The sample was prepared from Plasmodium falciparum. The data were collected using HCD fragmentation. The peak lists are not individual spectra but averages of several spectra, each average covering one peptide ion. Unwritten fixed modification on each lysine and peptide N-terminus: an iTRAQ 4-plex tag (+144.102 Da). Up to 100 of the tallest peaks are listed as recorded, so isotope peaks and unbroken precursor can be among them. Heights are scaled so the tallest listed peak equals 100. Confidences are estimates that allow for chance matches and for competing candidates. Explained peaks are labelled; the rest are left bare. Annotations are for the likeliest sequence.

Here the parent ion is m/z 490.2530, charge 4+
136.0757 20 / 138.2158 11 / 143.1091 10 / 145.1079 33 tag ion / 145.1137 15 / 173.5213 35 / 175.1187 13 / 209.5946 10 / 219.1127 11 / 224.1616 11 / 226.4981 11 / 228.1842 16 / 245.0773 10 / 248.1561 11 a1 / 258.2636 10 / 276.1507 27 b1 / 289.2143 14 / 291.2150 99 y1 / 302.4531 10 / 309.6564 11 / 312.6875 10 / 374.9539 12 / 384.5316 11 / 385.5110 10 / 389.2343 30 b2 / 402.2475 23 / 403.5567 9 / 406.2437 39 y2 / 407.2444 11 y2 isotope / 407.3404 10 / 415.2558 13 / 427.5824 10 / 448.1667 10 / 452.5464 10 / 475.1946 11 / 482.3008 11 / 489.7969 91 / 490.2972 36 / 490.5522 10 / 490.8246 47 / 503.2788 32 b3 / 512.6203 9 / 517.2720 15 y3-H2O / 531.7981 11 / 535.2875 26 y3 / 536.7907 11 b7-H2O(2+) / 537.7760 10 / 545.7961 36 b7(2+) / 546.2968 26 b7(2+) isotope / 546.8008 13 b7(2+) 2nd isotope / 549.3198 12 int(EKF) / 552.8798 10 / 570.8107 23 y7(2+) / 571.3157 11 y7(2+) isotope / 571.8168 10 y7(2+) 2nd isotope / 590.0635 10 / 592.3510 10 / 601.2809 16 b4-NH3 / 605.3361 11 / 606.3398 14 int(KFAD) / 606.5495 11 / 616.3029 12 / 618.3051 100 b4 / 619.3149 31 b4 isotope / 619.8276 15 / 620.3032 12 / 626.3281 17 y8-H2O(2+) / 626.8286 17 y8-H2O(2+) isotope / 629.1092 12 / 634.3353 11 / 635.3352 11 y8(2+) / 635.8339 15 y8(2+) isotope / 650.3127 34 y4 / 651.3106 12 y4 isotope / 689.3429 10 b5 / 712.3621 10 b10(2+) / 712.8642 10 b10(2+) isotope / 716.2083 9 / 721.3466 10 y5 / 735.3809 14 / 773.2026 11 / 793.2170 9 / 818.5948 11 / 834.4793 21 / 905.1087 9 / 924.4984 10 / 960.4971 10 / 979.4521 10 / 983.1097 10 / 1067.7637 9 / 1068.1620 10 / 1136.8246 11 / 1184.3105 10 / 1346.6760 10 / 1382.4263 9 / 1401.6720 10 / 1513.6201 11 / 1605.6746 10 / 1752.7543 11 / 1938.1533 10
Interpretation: MINDAEKFADEDK
Conf.: very high, 99%
Mods: only the fixed ones | Elemental formula: C76[13C]9H136N19[15N]3O28S | Intensity explained: 45% | Bond coverage: 12 of 12